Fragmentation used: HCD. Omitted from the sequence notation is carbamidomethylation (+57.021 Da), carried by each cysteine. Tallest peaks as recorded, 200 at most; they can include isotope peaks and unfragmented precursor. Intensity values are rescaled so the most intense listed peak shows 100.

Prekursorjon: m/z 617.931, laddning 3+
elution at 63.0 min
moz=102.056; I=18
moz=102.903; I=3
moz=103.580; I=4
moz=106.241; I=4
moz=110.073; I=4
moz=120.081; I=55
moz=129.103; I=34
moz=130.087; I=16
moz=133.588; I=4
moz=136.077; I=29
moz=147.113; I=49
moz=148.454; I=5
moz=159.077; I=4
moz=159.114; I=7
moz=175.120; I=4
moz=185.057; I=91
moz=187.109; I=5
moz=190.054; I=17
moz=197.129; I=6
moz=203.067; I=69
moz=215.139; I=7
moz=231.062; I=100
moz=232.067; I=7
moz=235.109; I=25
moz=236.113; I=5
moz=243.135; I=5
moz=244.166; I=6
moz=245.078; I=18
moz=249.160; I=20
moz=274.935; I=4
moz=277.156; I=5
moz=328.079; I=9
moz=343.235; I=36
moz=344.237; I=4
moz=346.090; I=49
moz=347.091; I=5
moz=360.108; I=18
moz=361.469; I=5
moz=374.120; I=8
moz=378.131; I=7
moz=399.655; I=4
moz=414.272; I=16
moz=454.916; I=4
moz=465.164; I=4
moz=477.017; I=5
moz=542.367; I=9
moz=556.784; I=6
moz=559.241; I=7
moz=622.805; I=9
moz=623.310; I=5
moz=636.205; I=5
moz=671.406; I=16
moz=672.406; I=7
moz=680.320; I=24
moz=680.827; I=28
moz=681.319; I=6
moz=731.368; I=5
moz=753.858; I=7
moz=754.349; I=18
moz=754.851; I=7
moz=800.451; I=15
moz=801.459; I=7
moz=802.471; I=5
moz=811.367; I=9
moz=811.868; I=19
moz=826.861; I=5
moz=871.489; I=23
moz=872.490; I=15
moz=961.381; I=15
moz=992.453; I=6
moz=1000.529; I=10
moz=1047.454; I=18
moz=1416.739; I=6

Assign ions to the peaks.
{"147.11": "y1 +K", "343.24": "y3 +PV", "414.27": "y4 +A", "542.37": "y5 +K", "671.41": "y6 +E", "800.45": "y7 +E", "871.49": "y8 +A", "1000.53": "y9 +E", "622.81": "y11++ +DE", "680.32": "y12++ +D", "753.86": "y13++ +F", "811.37": "y14++ +D", "231.06": "b2 +DD", "346.09": "b3 +D", "129.10": "y1-H2O", "130.09": "y1-NH3", "556.78": "y10-NH3++", "328.08": "b3-H2O", "203.07": "a2", "197.13": "int. PV", "245.08": "int. DE", "360.11": "int. DDE", "374.12": "int. DEE", "378.13": "int. DDF", "102.06": "imm E", "120.08": "imm F", "232.07": "b2 isotope", "344.24": "y3 isotope", "347.09": "b3 isotope", "623.31": "y11++ isotope", "672.41": "y6 isotope", "680.83": "y12++ isotope", "801.46": "y7 isotope", "872.49": "y8 isotope"}

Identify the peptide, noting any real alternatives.
DDDFDDEEAEEKAPVK
ID confidence: very strong, 99%
Other contenders: none close

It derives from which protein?
Nucleophosmin (NPM1, P06748), residues 178 to 193.

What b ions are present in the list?
b2 and b3.

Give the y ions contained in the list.
y1, y3, y4, y5, y6, y7, y8, y9, y11, y12, y13 and y14.

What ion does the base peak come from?
m/z 231.062 represents b2, namely the first 2 residues (DD), charge 1+.